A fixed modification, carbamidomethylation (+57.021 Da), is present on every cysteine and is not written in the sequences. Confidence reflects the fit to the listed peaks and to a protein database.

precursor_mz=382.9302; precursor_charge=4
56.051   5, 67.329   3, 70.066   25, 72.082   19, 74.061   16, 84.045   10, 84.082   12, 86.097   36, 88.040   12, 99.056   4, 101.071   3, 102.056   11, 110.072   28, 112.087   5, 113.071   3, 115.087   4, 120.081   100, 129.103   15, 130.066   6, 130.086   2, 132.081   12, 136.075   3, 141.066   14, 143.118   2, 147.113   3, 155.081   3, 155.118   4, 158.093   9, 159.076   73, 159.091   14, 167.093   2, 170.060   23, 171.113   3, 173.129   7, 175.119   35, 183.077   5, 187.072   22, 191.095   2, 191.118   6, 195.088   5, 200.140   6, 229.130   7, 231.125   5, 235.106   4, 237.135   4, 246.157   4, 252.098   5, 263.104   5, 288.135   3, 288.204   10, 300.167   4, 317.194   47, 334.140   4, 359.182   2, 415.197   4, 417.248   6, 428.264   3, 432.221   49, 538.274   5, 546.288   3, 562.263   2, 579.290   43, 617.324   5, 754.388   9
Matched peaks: imm(T) at 74.061 | imm(E-18) at 84.045 | imm(K-17) at 84.082 | imm(L/I) at 86.097 | imm(D) at 88.040 | imm(E) at 102.056 | imm(H) at 110.072 | imm(R-17) at 112.087 | y1-17 at 158.093 | imm(W) at 159.091 | y1 at 175.119 | b2 at 288.135 | y2 at 288.204 | y3 at 417.248 | y4 at 546.288 | y5 at 617.324 | y6 at 754.388
Peptide call: WTDDEKHAEELR
Conf.: confident
Alternative assignments: none close
Chemical formula: C65H97N19O24 | Theoretical neutral mass: 1527.6954 Da | Precursor error: -2.4 ppm | Cleavages seen: 7 of 11 | From protein: 6-phosphogluconate dehydrogenase, decarboxylating (gnd, A0ABY3Z2N1) | Location: 89-100 | Measured neutral mass: 1527.692 Da

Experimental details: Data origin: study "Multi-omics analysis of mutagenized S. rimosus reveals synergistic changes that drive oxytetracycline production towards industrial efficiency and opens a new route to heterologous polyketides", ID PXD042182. Sample from Streptomyces rimosus subsp. rimosus. Recorded for this sample: material: cells. The proteins were cleaved with trypsin. The instrument was Q Exactive HF. Note that fragments of known charge are reported as if singly charged.